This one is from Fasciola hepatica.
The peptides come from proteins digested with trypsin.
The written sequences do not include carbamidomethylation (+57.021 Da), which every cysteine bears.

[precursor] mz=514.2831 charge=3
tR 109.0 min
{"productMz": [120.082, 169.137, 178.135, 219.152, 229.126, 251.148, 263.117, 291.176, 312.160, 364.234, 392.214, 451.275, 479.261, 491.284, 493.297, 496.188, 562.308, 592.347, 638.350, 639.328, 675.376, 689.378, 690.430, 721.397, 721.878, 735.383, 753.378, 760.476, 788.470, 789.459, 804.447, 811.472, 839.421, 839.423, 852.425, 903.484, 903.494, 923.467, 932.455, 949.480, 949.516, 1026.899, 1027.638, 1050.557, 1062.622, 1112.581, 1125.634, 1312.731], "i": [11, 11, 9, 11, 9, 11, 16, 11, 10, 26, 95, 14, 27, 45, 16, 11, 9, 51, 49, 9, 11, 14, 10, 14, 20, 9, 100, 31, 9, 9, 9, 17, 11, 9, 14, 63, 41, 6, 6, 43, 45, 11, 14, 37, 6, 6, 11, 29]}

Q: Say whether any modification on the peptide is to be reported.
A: No, none.

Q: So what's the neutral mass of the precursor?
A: It comes to 1539.827 Da, via (m/z − 1.00728) × 3.

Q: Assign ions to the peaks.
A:
- 120.082: Imm-F
- 251.148: IH internal
- 364.234: IHL internal
- 392.214: y4
- 479.261: b4
- 491.284: y5
- 592.347: b5
- 638.350: y6
- 721.397: y13²⁺
- 753.378: y7
- 760.476: a7
- 788.470: b7
- 903.494: b8
- 1050.557: b9
- 1312.731: y12

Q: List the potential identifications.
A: VEIHLPVDFVTGSK
Confidence: 0.99
Competing matches: none found

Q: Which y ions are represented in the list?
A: y4, y5, y6, y7, y12 and y13.

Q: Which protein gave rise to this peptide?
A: Phosphoglycerate kinase (Q45UT3), residues 276 to 289; it is shared, with other genes numbering 2.